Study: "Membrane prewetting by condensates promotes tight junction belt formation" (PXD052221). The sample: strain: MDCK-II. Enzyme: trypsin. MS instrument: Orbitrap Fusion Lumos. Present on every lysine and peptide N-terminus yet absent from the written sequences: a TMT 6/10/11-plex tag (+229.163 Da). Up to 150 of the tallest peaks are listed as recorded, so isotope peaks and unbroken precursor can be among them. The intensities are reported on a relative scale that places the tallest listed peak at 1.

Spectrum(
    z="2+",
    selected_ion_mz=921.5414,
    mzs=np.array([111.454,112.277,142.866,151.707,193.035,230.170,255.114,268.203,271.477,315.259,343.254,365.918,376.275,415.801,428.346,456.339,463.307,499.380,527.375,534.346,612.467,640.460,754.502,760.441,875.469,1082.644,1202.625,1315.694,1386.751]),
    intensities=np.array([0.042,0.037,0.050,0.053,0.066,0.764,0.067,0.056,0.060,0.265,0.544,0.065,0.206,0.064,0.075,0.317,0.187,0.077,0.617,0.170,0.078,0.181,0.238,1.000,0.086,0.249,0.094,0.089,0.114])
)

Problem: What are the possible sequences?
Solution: {"IIAINVNDPEASK": 0.99}

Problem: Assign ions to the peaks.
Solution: 376.275 = y1, 463.307 = y2, 534.346 = y3, 760.441 = y5, 875.469 = y6, 1202.625 = y9, 1315.694 = y10, 1386.751 = y11, 343.254 = b1, 456.339 = b2, 527.375 = b3, 640.460 = b4, 754.502 = b5, 1082.644 = b8, 315.259 = a1, 428.346 = a2, 499.380 = a3, 612.467 = a4, 230.170 = cleaved tag

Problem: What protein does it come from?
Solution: inorganic diphosphatase (A0A8C0T512), residues 221 to 233; the same sequence is also encoded elsewhere (other genes: 4).

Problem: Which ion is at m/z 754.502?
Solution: The peak at m/z 754.502 belongs to b5, i.e. the first 5 residues (IIAIN), charge 1+.

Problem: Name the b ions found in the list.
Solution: b1, b2, b3, b4, b5 and b8.

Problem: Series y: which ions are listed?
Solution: y1, y2, y3, y5, y6, y9, y10 and y11.